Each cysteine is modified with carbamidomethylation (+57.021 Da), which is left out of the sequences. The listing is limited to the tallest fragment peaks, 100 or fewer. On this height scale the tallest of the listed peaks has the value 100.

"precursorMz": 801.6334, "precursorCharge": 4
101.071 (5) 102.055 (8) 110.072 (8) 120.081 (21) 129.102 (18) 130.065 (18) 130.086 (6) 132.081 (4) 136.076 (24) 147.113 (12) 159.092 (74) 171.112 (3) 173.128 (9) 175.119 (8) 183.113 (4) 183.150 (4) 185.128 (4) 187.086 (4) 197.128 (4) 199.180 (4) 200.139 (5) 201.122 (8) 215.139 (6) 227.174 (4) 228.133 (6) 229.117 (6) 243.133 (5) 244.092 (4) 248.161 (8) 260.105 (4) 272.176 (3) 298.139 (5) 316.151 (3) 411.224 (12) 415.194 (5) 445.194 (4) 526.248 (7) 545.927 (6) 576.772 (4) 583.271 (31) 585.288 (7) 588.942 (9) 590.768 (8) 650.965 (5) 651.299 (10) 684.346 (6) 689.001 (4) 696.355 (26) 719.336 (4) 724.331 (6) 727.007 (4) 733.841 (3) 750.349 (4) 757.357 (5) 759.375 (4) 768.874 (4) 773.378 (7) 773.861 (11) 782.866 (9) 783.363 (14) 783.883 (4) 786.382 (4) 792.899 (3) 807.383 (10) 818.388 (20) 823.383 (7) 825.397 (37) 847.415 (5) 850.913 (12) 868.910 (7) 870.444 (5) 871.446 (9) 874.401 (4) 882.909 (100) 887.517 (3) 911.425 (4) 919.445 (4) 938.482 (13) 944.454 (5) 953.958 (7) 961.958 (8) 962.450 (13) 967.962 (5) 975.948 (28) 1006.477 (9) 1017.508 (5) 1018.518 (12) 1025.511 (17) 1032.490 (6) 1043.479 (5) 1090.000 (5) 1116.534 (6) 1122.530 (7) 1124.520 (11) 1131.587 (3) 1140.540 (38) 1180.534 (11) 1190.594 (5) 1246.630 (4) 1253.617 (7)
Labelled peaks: y1 +K 147.113; y2 +T 248.161; y3 +Y 411.224; y4 +D 526.248; y5 +G 583.271; y6 +L 696.355; y7 +E 825.397; y8 +I 938.482; y9 +S 1025.511; y10 +D 1140.540; y11 +L 1253.617; b7 823.383; b9 +GY 1043.479; b10 +H 1180.534; b10 2+ 590.768; b14 2+ 782.866; b15 2+ +A 818.388; b15 3+ 545.927; b16 2+ +E 882.909; b16 3+ 588.942; b17 2+ +W 975.948; b17 3+ 650.965; b18 2+ +L 1032.490; b19 2+ +D 1090.000; b19 3+ 727.007; y1-H2O 129.102; y1-NH3 130.086; y7-H2O 807.383; y10-H2O 1122.530; b10-CH4SO 1116.534; b13-H2O 2+ 724.331; b14-H2O 2+ 773.861; b16-NH3 2+ 874.401; b20-H2O 2+ 1124.520; int(IG) 171.112; int(SI-CO) 173.128; int(SI-H2O) 183.113; int(SI) 201.122; int(IE-CO) 215.139; int(LD) 229.117; int(IE) 243.133; int(LDS-H2O) 298.139; int(LDS) 316.151; int(WLD) 415.194; int(DSIE) 445.194; int(PTSVAE) 585.288; immonium E 102.055; immonium H 110.072; immonium Y 136.076; immonium W 159.092; b17 3+ M+1 651.299; b14 2+ M+1 783.363
ID: M[+15.9949]RPIGHDGYHPTSVAEWLDSIELGDYTK, secure
Modified residues: oxidation on M1
Chemical formula: C142H211N37O46S
Mass error: +0.5 ppm
Intensity explained: 72%
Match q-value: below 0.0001
Order taken from the database: M1-D7, G8-Y9, P11-V14

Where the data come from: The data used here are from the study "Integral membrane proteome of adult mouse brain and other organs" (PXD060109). Sample: Mus musculus. Experimental condition: genotype: wild type; material: forebrain; extract: integral membrane fraction (carbonate-extracted); time: adult. Digestion: trypsin.